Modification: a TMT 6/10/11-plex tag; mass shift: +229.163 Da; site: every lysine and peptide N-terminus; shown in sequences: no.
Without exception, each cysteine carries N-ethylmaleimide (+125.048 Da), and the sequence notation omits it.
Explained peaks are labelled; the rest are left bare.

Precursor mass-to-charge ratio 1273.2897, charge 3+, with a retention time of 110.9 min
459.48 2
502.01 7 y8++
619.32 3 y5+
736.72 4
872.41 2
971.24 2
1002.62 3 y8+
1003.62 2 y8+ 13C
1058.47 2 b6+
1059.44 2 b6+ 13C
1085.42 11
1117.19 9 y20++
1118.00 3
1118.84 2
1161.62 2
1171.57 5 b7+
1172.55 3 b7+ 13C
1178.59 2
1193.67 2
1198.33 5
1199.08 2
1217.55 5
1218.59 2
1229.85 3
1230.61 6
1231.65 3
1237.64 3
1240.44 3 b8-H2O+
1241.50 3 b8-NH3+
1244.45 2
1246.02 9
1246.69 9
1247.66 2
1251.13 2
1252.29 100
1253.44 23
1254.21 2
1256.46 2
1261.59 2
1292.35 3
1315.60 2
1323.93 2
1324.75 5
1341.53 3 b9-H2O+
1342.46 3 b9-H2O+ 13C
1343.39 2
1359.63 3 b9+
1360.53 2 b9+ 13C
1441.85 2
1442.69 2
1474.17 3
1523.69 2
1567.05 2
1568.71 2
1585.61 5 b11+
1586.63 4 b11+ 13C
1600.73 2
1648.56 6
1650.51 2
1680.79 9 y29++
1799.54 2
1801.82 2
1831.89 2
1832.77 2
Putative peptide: NDYSYWLSTPEPMPM[Oxidation]SMAPISGDNIRPFISR
Confidence: 0.30
Other candidates: NDYSYWLSTPEPMPMSM[Oxidation]APISGDNIRPFISR (0.30); NDYSYWLSTPEPM[Oxidation]PMSMAPISGDNIRPFISR (0.25)
Protein match: Collagen alpha-1(IV) chain (Col4a1, P02463)
Location: 1517-1547
Taxon: Mus musculus

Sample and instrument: The sample analysed here came from Mus musculus. enzyme=trypsin. For these measurements the instrument was LTQ Orbitrap Velos and fragmentation was done by CID. MS2 resolution: low (0.5 m/z tolerance).